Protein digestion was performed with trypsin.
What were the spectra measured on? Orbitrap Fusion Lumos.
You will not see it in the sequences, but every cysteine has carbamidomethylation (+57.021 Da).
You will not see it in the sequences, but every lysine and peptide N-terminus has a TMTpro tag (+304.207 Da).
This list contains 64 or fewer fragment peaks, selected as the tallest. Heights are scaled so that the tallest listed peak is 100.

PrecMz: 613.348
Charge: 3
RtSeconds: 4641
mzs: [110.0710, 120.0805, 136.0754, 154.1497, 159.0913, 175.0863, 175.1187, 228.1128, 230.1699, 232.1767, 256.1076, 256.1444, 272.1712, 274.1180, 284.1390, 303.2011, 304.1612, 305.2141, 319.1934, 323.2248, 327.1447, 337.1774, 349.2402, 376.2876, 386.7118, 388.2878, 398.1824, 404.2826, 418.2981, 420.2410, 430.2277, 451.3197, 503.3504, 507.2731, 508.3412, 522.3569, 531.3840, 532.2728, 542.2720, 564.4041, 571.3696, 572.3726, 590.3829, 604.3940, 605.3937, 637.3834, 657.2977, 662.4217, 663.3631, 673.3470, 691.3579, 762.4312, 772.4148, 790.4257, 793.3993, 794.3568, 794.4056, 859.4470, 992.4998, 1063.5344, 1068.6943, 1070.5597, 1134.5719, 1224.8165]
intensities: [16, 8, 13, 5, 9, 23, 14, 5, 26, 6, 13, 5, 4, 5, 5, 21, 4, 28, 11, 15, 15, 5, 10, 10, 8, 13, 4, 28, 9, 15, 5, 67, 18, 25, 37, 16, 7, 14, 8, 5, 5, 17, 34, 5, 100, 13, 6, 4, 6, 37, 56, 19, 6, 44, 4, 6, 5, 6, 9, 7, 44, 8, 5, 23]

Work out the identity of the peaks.
451.32 y1, 508.34 y2, 605.39 y3, 303.20 y3++, 420.24 b1, 507.27 b2, 691.36 b4, 790.43 b5, 992.50 b6, 1063.53 b7, 1134.57 b8, 673.35 b4-H2O, 772.41 b5-H2O, 663.36 a4, 762.43 a5, 274.12 int(W[Oxidation]A), 159.09 imm. W, 305.21 cleaved tag

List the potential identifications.
#1 DSPSVW[Oxidation]AAVPGK, very likely, 90%

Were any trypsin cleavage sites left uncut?
No missed sites.

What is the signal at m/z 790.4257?
The ion observed at m/z 790.4257 is b5. It represents the first 5 residues (DSPSV), charge 1+.